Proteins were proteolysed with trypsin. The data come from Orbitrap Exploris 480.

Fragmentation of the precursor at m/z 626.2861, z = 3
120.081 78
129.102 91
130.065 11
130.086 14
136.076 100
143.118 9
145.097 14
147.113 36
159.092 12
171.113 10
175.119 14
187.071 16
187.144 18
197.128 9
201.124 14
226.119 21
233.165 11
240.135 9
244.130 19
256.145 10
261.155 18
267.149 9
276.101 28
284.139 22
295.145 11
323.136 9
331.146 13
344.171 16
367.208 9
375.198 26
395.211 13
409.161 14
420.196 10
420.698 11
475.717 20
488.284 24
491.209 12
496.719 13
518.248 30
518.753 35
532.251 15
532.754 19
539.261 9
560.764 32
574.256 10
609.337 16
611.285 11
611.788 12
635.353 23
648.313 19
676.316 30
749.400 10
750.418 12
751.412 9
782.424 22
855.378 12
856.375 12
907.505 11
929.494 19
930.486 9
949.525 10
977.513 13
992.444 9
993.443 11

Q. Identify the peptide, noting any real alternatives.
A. NPTDHDHMFFFLNNK
Confidence: 0.99

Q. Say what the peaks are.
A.
* 129.10 = y1-H2O
* 120.08 = imm. F
* 147.11 = y1
* 375.20 = y3
* 488.28 = y4
* 635.35 = y5
* 782.42 = y6
* 929.49 = y7
* 244.13 = y2-NH3
* 261.16 = y2
* 130.09 = y1-NH3
* 409.16 = b7++
* 295.15 = b3-H2O

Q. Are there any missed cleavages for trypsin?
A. Missed cleavages: none.

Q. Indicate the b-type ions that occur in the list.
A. b7.

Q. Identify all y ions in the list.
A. y1, y2, y3, y4, y5, y6 and y7.

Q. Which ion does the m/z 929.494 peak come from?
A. m/z 929.494 is due to y7, that is, the last 7 residues (FFFLNNK), charge 1+.